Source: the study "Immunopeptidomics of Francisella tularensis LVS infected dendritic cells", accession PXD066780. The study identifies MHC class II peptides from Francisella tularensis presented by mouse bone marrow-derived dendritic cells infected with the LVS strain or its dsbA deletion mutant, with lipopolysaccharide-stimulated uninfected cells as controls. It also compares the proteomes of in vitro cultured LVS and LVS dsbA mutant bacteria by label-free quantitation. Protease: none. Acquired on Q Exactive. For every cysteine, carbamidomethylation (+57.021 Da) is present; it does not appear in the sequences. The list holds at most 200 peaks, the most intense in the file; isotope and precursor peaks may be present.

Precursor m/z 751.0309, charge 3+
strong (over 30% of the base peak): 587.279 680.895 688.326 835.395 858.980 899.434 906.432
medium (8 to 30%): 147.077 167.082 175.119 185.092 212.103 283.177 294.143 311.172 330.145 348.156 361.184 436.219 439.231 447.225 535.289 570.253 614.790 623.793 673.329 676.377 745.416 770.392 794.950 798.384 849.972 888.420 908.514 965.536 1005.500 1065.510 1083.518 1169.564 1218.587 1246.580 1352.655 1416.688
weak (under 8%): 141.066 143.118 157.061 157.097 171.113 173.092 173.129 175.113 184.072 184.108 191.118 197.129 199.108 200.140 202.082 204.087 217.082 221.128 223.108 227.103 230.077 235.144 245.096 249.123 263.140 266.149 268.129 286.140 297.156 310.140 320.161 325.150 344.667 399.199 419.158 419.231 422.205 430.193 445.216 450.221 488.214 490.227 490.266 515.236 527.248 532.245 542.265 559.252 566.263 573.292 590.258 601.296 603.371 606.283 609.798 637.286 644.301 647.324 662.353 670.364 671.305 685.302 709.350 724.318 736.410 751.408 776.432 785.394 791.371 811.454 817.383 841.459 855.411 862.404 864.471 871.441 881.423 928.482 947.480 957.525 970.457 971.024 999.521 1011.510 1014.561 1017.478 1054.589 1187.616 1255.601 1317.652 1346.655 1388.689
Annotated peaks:
175.119: y1 +R
361.184: y3 +GE
490.227: y4 +E
587.279: y5 +P
294.143: y5++
688.326: y6 +T
344.667: y6++
835.395: y7 +F
906.432: y8 +A
1005.500: y9 +V
1255.601: y11 +SY
1352.655: y12 +P
947.480: y17++
1011.510: y18++ +Q
230.077: b2 +ND
685.302: b6
798.384: b7 +I
899.434: b8 +T
450.221: b8++
1083.518: b10 +PS
542.265: b10++
1246.580: b11 +Y
623.793: b11++
673.329: b12++ +V
1416.688: b13 +A
570.253: y5-NH3
671.305: y6-NH3
817.383: y7-H2O
888.420: y8-H2O
1065.510: b10-H2O
614.790: b11-H2O++
202.082: a2
330.145: a3
770.392: a7
871.441: a8
1218.587: a11
1388.689: a13
143.118: VA-CO internal
157.097: PS-CO internal
167.082: PS-H2O internal
171.113: VA internal
185.092: PS internal
199.108: TP internal
221.128: FT-CO internal
227.103: PE internal
235.144: YV-CO internal
249.123: FT internal
263.140: YV internal
268.129: TPS-H2O internal
286.140: TPS internal
320.161: AFT internal
348.156: PSY internal
419.231: VAFT internal
447.225: PSYV internal
Top hit: NDQGNRITPSYVAFTPEGER [very strong]
Modified residues: none
Elemental formula: C96H147N29O34
Precursor mass error: +1.9 ppm
Bond coverage: 15 of 19
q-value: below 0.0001
Protein match: Endoplasmic reticulum chaperone BiP (Hspa5, P20029)
Residues: 56-75
Organism: Mus musculus
Residues whose order the peaks leave open: N1-D2, G4-R6, G18-E19